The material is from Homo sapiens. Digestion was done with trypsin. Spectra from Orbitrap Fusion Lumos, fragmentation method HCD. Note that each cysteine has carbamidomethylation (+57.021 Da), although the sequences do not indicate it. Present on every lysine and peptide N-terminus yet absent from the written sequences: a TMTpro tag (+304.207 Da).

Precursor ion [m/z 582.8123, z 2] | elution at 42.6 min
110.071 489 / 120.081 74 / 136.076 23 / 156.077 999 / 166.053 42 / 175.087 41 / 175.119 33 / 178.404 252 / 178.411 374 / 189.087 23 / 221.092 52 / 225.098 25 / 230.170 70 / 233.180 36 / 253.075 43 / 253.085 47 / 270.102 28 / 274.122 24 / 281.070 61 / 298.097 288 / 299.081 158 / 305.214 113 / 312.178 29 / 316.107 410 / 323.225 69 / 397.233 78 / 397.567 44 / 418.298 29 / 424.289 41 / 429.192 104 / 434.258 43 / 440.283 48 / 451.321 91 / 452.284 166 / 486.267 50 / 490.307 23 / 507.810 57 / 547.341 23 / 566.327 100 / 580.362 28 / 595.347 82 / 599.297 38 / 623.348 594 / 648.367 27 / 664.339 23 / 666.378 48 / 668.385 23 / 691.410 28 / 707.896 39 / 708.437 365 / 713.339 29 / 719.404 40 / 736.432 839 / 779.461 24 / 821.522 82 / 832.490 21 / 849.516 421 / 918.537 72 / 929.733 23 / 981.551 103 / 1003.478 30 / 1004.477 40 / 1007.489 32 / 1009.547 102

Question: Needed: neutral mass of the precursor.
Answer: 1163.610 Da; that is (m/z − 1.00728) times 2.

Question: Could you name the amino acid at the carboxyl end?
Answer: Histidine, written H.

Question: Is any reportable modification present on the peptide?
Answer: The answer is no.

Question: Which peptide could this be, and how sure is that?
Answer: FNGLLCH (prob. 0.99)

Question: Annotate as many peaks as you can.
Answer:
- y1, 156.08
- y2, 316.11
- y3, 429.19
- y5, 599.30
- y6, 713.34
- b1, 452.28
- b2, 566.33
- b3, 623.35
- b4, 736.43
- b5, 849.52
- b6, 1009.55
- y2-H2O, 298.10
- b4-NH3, 719.40
- b5-NH3, 832.49
- a1, 424.29
- a3, 595.35
- a4, 708.44
- a5, 821.52
- a6, 981.55
- internal LC, 274.12
- imm. H, 110.07
- imm. F, 120.08
- whole tag, 305.21

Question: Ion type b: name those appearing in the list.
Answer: b1, b2, b3, b4, b5 and b6.

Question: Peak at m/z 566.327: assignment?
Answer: m/z 566.327 is identified as b2, representing the first 2 residues (FN), charge 1+.